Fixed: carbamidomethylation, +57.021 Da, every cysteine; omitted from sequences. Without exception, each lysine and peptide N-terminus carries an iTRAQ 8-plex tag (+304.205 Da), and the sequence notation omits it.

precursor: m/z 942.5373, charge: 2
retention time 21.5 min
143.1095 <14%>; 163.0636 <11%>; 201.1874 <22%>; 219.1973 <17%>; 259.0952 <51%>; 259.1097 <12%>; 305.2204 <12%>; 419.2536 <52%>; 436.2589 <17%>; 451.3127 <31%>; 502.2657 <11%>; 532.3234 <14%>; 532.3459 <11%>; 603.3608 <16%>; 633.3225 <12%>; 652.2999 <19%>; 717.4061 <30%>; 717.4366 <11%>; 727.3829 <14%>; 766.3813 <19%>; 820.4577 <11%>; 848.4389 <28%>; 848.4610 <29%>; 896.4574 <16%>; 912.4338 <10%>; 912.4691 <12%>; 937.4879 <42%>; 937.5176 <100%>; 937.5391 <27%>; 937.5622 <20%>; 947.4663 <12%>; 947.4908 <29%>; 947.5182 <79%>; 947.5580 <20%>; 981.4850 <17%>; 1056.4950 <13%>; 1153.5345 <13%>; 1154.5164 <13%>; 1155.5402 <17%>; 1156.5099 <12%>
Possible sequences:
#1 NIANMVPPYEK | 0.99
Modifications: only the fixed ones | Precursor error: +8.7 ppm | Share of listed intensity explained: 30% | Residues the ladder does not order: A3-N4, P7-E10
Peak annotations: b6 at 947.5182 | b1 at 419.2536 | y1 at 451.3127 | b4 at 717.4061 | b5 at 848.4610 | y5 at 937.5391 | a5 at 820.4577 | b2 at 532.3459

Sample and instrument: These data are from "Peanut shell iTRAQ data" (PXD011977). Sample from Arachis hypogaea. Sample details: run type: fraction series; material: shell; extract: high-pH reversed-phase peptide fraction; itraq channels: mixed treatment conditions. The protein sample was treated with trypsin for digestion. MS used: TripleTOF 5600.